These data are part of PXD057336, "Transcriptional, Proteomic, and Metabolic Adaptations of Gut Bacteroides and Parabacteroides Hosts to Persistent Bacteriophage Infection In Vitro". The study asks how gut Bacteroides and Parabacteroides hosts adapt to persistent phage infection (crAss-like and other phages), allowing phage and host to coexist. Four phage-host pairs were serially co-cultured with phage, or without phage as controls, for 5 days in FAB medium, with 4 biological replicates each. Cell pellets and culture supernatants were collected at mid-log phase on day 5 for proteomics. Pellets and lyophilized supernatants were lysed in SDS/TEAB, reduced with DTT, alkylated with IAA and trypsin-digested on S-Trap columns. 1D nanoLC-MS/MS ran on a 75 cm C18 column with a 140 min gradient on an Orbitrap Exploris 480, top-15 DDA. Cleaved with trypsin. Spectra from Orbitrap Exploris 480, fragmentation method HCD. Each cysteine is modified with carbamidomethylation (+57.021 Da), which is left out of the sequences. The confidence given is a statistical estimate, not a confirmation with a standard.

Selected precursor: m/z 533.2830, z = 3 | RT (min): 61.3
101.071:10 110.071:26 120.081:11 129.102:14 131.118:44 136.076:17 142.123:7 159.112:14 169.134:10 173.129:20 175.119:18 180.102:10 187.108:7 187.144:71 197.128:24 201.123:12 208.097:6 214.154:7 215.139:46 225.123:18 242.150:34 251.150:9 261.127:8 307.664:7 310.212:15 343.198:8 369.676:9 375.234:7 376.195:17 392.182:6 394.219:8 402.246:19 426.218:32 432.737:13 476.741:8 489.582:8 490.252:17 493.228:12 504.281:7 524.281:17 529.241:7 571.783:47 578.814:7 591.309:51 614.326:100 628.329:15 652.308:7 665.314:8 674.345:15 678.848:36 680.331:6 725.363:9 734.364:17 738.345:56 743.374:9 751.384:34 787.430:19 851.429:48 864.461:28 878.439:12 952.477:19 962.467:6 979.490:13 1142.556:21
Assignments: 175.119 [y1 +R] | 402.246 [y4 +GAV] | 614.326 [y6 +PD] | 307.664 [y6^2+] | 751.384 [y7 +H] | 376.195 [y7^2+] | 864.461 [y8 +I] | 432.737 [y8^2+] | 979.490 [y9 +D] | 490.252 [y9^2+] | 1142.556 [y10 +Y] | 571.783 [y10^2+] | 628.329 [y11^2+ +I] | 678.848 [y12^2+ +T] | 242.150 [b2 +LQ] | 343.198 [b3 +T] | 734.364 [b6 +IYD] | 962.467 [y9-NH3] | 225.123 [b2-NH3] | 214.154 [a2] | 187.144 [internal-TI-CO] | 197.128 [internal-TI-H2O] | 215.139 [internal-TI] | 251.150 [internal-IH] | 392.182 [internal-IYD] | 493.228 [internal-TIYD] | 529.241 [internal-YDIH] | 101.071 [imm Q] | 110.071 [imm H] | 136.076 [imm Y]
Best hit: LQTIYDIHPDGAVR 99%
Calculated monoisotopic mass: 1596.8260 Da
Matched intensity: 56%
Bonds covered: 9 of 13
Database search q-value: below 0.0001
Neutral mass: 1596.827 Da